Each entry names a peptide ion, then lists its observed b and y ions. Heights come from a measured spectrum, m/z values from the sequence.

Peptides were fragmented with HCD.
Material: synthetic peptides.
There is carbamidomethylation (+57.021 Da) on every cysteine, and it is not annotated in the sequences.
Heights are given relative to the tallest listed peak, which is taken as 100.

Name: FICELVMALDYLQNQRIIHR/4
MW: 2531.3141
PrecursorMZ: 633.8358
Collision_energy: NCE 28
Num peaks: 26
175.119 2 y1
261.160 3 b2
347.727 1 y5^2+
421.190 2 b3
447.590 4 y10^3+
468.778 5 y7^2+
485.932 2 y11^3+
523.627 6 y12^3+
532.807 16 y8^2+
547.306 1 y13^3+
550.233 6 b4
589.349 21 y9^2+
590.986 5 y14^3+
663.317 13 b5
670.881 41 y10^2+
728.394 100 y11^2+
758.061 4 y18^3+
762.385 23 b6
784.936 47 y12^2+
820.455 36 y13^2+
885.975 22 y14^2+
893.426 10 b7
935.509 3 y15^2+
964.463 10 b8
992.051 2 y16^2+
1192.574 1 b10

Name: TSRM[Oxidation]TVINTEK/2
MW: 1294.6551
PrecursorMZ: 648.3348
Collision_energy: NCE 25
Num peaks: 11
147.113 97 y1
276.155 29 y2
377.203 59 y3
491.246 54 y4
510.761 28 b9^2+
604.330 17 y5
692.340 50 b6
805.424 68 b7
919.467 51 b8
1020.514 28 b9
1149.557 100 b10

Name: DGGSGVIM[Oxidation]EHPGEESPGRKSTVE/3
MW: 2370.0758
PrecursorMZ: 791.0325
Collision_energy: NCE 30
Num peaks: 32
148.060 7 y1
173.056 29 b2
230.077 36 b3
247.129 5 y2
317.109 13 b4
374.131 20 b5
437.243 7 y8^2+
473.199 18 b6
480.759 10 y9^2+
500.214 1 b10^2+
545.280 4 y10^2+
563.304 4 y5
586.283 4 b7
609.802 1 y11^2+
638.312 4 y12^2+
686.839 53 y13^2+
755.368 27 y14^2+
776.426 2 y7
819.890 18 y15^2+
873.479 18 y8
893.407 61 y16^2+
949.949 100 y17^2+
960.511 10 y9
999.483 23 y18^2+
1027.994 45 y19^2+
1062.984 3 b21^2+
1071.510 13 y20^2+
1089.553 6 y10
1100.021 6 y21^2+
1128.532 3 y22^2+
1275.618 5 y12
1372.670 25 y13

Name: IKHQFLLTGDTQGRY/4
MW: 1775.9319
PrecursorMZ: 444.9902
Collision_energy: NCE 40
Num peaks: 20
127.087 3 b3^3+
182.081 21 y1
198.106 2 y3^2+
242.186 6 b2
254.156 5 b4^2+
262.135 2 y4^2+
327.690 2 b5^2+
338.182 5 y2
379.245 4 b3
384.232 15 b6^2+
395.204 100 y3
440.774 5 b7^2+
507.304 5 b4
519.808 2 b9^2+
523.262 41 y4
577.322 2 b10^2+
624.310 7 y5
654.372 12 b5
767.456 8 b6
880.540 3 b7

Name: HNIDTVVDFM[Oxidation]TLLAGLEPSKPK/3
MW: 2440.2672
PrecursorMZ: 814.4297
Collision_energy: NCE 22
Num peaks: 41
147.113 4 y1
244.166 52 y2
252.109 65 b2
365.193 22 b3
372.261 6 y3
428.250 4 y8^2+
463.769 8 y9^2+
480.220 15 b4
520.311 13 y10^2+
521.254 7 b9^2+
556.345 60 y5
594.771 18 b10^2+
627.377 9 y12^2+
645.295 42 b11^2+
680.336 20 b6
685.388 26 y6
700.895 5 y13^2+
701.837 48 b12^2+
758.379 61 b13^2+
774.429 19 y14^2+
779.405 31 b7
793.898 24 b14^2+
798.472 23 y7
822.409 26 b15^2+
831.942 7 y15^2+
855.493 100 y8
878.951 9 b16^2+
881.476 11 y16^2+
894.432 23 b8
926.531 69 y9
931.011 5 y17^2+
981.534 19 y18^2+
1039.048 32 y19^2+
1041.500 8 b9
1095.590 56 y20^2+
1152.611 53 y21^2+
1188.535 8 b10
1253.746 6 y12
1289.583 11 b11
1402.667 12 b12
1586.788 6 b14